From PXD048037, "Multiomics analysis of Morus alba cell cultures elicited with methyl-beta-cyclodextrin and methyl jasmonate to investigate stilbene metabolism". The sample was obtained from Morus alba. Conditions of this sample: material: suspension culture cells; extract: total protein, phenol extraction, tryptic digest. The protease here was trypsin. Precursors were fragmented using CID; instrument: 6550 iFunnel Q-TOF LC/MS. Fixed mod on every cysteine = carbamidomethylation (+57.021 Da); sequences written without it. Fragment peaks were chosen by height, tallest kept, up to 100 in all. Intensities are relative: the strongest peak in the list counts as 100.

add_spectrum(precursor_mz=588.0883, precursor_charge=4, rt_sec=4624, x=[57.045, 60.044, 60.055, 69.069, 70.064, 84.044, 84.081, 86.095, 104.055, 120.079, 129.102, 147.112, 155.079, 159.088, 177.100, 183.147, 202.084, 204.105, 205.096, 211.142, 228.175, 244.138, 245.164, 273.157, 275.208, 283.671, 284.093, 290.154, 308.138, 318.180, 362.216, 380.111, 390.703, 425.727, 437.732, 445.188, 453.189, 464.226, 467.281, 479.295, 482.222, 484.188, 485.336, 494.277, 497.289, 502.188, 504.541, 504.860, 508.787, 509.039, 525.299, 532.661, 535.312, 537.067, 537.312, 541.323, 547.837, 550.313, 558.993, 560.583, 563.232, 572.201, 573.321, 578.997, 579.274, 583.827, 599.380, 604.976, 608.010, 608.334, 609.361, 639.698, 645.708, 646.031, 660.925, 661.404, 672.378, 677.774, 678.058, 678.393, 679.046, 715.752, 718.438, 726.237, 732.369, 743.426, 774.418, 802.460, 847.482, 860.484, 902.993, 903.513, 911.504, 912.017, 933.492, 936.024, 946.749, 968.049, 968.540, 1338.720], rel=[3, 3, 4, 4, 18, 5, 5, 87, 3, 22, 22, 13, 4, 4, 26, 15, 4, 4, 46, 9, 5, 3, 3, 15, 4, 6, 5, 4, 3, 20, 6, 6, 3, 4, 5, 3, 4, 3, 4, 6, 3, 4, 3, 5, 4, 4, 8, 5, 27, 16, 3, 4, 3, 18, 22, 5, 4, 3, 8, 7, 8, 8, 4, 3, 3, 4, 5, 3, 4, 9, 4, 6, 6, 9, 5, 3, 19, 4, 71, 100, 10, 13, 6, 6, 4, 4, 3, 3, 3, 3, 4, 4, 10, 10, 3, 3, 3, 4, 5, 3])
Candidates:
1. GFLPLSNGQDIIRPLENPIKK - near certain
Mods: none
Theoretical neutral mass: 2348.3216 Da
Bonds covered: 12 of 20
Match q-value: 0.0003
Source protein: dihydroxy-acid dehydratase (L484_017928, W9R9B5)
Stretches of unproven order: G1-F2, N7-Q9, R13-E16, P18-I19
Ion assignments:
* 147.112 = y1
* 275.208 = y2
* 485.336 = y4
* 599.380 = y5
* 547.837 = y9²⁺
* 660.925 = y11²⁺
* 718.438 = y12²⁺
* 479.295 = y12³⁺
* 578.997 = y15³⁺
* 911.504 = y16²⁺
* 608.010 = y16³⁺
* 968.049 = y17²⁺
* 645.708 = y17³⁺
* 678.058 = y18³⁺
* 715.752 = y19³⁺
* 537.067 = y19⁴⁺
* 205.096 = b2
* 318.180 = b3
* 129.102 = y1-H2O
* 902.993 = y16-NH3²⁺
* 802.460 = b15-H2O²⁺
* 177.100 = a2
* 583.827 = parent-NH3⁴⁺
* 183.147 = LP-CO internal
* 211.142 = LP internal
* 60.044 = immonium S
* 70.064 = immonium P
* 84.044 = immonium E-H2O
* 84.081 = immonium K-NH3
* 86.095 = immonium L/I
* 120.079 = immonium F
* 678.393 = y18³⁺ isotope